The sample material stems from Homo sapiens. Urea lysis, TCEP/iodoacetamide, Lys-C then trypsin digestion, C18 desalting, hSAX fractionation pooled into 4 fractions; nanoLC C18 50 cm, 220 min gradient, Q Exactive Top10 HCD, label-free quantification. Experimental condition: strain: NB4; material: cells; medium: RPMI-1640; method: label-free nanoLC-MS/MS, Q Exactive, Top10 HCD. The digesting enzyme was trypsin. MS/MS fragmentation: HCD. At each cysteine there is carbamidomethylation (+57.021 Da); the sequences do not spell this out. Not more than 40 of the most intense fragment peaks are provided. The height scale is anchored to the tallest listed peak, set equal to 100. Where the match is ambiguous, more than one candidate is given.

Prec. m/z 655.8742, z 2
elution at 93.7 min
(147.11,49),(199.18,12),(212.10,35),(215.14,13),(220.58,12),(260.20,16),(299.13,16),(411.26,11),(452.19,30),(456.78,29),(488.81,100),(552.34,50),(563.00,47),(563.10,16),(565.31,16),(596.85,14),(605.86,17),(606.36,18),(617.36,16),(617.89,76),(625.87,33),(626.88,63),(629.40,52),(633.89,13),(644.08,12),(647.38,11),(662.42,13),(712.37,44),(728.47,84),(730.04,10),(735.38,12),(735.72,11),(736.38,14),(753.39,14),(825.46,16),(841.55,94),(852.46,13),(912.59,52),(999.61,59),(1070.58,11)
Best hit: [Carbamyl]-GPNSALVQQLIK
Match probability: 0.99
Other contenders: none close
PTMs: carbamylation on the N-terminus
Chemical formula: C57H99N17O18
Calculated monoisotopic mass: 1309.7354 Da
Mass error: -1.2 ppm
Matched intensity: 41%
From protein: Serine/threonine-protein phosphatase 6 regulatory subunit 3 (PPP6R3, Q5H9R7)
Position in protein: 475-486
Precursor neutral mass: 1309.734 Da
What each peak is: y1 +K = 147.11, y2 +I = 260.20, y5 +QQL = 629.40, y6 +V = 728.47, y7 +L = 841.55, y8 +A = 912.59, y9 +S = 999.61, y11++ +PN = 605.86, y11-H2O++ = 596.85, b5-H2O = 452.19, PNS internal = 299.13, y11++ isotope = 606.36